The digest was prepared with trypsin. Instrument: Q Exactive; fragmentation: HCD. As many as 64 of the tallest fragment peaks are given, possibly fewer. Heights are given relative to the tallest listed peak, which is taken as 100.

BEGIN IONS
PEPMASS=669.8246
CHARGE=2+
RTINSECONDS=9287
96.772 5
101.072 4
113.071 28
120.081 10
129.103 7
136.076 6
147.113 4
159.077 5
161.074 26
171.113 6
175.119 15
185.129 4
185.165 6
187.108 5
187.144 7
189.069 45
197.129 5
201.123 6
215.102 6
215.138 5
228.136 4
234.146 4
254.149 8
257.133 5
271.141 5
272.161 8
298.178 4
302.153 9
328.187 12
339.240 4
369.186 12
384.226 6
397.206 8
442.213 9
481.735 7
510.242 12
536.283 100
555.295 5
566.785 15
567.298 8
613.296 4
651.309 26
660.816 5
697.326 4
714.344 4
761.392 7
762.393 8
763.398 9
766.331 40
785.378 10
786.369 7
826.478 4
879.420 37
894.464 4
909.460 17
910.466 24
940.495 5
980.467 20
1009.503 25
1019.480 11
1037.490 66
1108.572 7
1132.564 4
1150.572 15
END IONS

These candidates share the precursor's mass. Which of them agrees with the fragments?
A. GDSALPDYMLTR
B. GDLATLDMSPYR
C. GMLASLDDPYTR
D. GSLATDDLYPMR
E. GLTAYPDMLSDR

Select C (GMLASLDDPYTR). b and y ion matches: 1 for A, 1 for B, 9 for C, 1 for D and 3 for E.

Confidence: almost certain, 99%
Peak identities: 136.076 immonium Y, 159.077 AS internal, 161.074 a2, 175.119 y1, 185.129 LA internal, 189.069 b2, 201.123 SL internal, 254.149 LAS-18 internal, 272.161 LAS internal, 302.153 b3, 442.213 b5-18, 510.242 y9-18^2, 536.283 y4, 555.295 b6-18, 566.785 y10-18^2, 651.309 y5, 660.816 precursor-18^2, 766.331 y6, 879.420 y7, 1019.480 y9-18, 1037.490 y9, 1132.564 y10-18, 1150.572 y10